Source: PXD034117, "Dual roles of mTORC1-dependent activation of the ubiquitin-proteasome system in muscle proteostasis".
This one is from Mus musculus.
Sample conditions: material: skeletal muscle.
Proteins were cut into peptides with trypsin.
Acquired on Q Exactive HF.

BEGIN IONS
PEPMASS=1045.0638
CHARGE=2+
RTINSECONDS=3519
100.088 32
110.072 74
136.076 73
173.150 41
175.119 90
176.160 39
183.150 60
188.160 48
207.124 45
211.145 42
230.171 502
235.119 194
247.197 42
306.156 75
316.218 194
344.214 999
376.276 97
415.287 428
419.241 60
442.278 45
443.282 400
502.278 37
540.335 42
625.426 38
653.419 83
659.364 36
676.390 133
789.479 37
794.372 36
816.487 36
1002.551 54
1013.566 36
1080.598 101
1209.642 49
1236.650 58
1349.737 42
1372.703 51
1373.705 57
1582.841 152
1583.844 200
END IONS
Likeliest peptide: [TMT6plex]-NVPIYEGYALP[Oxidation]HAIMR
ID confidence: 60%
Other contenders: [TMT6plex]-NVPIYEGYALPHAIM[Oxidation]R, 25%; [TMT6plex]-NVPIYEGYALPH[Oxidation]AIMR, 15%
Same sequence; the site is what is uncertain.
Explained peaks (best match): 110.072 = imm H; 136.076 = imm Y; 175.119 = y1; 183.150 = internal PI-CO; 211.145 = internal PI; 230.171 = whole tag; 306.156 = y2; 316.218 = a1; 344.214 = b1; 415.287 = a2; 419.241 = y3; 443.282 = b2; 540.335 = b3; 625.426 = a4; 653.419 = b4; 816.487 = b5; 1002.551 = b7; 1236.650 = b9; 1349.737 = b10